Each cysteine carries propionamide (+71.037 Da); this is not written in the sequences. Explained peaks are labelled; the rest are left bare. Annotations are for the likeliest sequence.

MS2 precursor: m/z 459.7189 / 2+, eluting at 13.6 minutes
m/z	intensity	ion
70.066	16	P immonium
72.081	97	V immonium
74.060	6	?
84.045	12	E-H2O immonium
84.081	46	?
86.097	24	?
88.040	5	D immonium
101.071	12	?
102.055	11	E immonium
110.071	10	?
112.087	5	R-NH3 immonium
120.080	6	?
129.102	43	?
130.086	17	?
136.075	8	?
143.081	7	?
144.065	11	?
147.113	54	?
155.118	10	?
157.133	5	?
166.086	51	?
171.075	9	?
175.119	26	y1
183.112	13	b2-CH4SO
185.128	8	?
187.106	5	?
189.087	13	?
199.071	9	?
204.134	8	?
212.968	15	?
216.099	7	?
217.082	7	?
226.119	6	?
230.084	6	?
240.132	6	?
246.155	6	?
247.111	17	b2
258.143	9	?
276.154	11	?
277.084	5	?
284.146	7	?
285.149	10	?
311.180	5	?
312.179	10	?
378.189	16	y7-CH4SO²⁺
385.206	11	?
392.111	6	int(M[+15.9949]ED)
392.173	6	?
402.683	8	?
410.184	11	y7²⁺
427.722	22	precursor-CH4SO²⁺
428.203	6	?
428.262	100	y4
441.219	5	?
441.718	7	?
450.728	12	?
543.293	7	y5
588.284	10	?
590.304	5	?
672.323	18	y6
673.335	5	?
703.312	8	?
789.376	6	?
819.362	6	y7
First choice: VM[+15.9949]EDPGVR, 98%
Precursor neutral mass: 917.423 Da; Order taken from the database: P5-V7

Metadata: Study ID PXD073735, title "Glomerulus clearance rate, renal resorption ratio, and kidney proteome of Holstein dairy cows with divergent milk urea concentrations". Sample: Bos taurus. Recorded for this sample: strain: German Holstein; material: kidney cortex and medulla; medium: total mixed ration, 15% crude protein. enzyme=trypsin. What were the spectra measured on? Q Exactive HF.